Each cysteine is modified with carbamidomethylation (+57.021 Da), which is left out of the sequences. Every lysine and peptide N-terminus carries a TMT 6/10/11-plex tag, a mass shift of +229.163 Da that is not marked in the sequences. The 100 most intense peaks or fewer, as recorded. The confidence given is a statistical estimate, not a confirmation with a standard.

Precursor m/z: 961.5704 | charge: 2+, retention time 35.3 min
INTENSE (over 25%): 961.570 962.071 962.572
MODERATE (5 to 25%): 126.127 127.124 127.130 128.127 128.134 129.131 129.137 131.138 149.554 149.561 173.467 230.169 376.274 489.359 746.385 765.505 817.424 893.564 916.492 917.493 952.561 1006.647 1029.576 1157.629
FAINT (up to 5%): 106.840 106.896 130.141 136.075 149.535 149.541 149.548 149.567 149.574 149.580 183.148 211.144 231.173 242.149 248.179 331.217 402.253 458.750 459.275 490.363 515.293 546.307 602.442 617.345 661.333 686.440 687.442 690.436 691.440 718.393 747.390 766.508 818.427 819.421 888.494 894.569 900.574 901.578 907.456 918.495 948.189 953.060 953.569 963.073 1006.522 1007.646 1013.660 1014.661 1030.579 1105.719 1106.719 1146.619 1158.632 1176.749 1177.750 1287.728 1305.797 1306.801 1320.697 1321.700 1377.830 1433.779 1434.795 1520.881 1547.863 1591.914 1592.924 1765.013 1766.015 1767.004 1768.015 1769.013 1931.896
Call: TAGSAEAVIQYLLK (almost certain)
Modified residues: only the fixed ones
Calculated monoisotopic mass: 1921.1290 Da
Share of listed intensity explained: 83%
Cleavages seen: 13 of 13
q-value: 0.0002
Order not fixed by the main ion series: none
Peak identities: {"126.127": "reporter", "127.124": "reporter", "127.130": "reporter", "128.127": "reporter", "128.134": "reporter", "129.131": "reporter", "129.137": "reporter", "130.141": "reporter", "131.138": "reporter", "136.075": "imm(Y)", "230.169": "whole tag", "231.173": "whole tag 13C", "242.149": "internal IQ", "331.217": "b1", "376.274": "y1", "402.253": "b2", "459.275": "b3", "489.359": "y2", "490.363": "y2 13C", "546.307": "b4", "602.442": "y3", "617.345": "b5", "718.393": "a6", "746.385": "b6", "747.390": "b6 13C", "765.505": "y4", "766.508": "y4 13C", "817.424": "b7", "818.427": "b7 13C", "888.494": "a8", "893.564": "y5", "894.569": "y5 13C", "916.492": "b8", "917.493": "b8 13C", "918.495": "b8 13C2", "952.561": "parent-H2O++", "953.060": "parent-H2O++ 13C", "953.569": "parent-H2O++ 13C2", "961.570": "parent++", "962.071": "parent++ 13C", "962.572": "parent++ 13C2", "963.073": "parent++ 13C3", "1006.647": "y6", "1007.646": "y6 13C", "1029.576": "b9", "1030.579": "b9 13C", "1105.719": "y7", "1106.719": "y7 13C", "1157.629": "b10", "1158.632": "b10 13C", "1176.749": "y8", "1177.750": "y8 13C", "1305.797": "y9", "1306.801": "y9 13C", "1320.697": "b11", "1321.700": "b11 13C", "1433.779": "b12", "1520.881": "y12", "1591.914": "y13", "1592.924": "y13 13C"}

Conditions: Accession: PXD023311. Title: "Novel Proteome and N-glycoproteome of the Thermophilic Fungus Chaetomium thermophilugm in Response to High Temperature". The origin of the sample is Thermochaetoides thermophila. For digestion, trypsin was used. Instrument = Q Exactive Plus; fragmentation = HCD.